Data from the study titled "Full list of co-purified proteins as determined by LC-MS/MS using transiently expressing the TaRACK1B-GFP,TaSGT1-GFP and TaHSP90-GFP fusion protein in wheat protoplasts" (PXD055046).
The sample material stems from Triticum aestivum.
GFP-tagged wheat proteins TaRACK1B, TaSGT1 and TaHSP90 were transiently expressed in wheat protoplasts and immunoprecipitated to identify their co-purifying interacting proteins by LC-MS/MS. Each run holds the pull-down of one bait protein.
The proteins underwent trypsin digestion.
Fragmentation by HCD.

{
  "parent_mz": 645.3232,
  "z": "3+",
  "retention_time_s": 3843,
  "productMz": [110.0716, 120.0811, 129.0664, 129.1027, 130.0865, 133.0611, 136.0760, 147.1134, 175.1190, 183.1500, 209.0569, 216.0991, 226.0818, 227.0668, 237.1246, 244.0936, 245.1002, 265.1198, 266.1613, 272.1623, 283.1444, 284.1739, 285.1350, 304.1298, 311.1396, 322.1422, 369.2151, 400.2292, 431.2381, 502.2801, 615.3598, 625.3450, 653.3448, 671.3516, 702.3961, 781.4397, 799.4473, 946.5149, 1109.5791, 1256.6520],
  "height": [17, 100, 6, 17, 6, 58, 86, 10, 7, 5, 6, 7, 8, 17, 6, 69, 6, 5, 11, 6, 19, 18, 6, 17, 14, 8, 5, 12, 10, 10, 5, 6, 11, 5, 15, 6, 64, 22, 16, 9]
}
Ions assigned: 147.1134 [y1]; 284.1739 [y2]; 431.2381 [y3]; 502.2801 [y4]; 615.3598 [y5]; 702.3961 [y6]; 799.4473 [y7]; 400.2292 [y7^2+]; 946.5149 [y8]; 1109.5791 [y9]; 1256.6520 [y10]; 244.0936 [b2]; 129.1027 [y1-18]; 130.0865 [y1-17]; 266.1613 [y2-18]; 781.4397 [y7-18]; 226.0818 [b2-18]; 227.0668 [b2-17]; 216.0991 [a2]; 237.1246 [internal TY-28]; 265.1198 [internal TY]; 272.1623 [internal IGT]; 283.1444 [internal YF-28]; 285.1350 [internal FH]; 304.1298 [internal GTY-18]; 311.1396 [internal YF]; 322.1422 [internal GTY]; 369.2151 [internal PSLA]; 653.3448 [internal PSLAFH]; 110.0716 [immonium H]; 120.0811 [immonium F]; 136.0760 [immonium Y]
Peptide call: DQIGTYFYFPSLAFHK
Match confidence: 99%
Competing matches: nothing close
Measured neutral mass: 1932.948 Da | Stretches of unproven order: D1-Q2, I3-Y6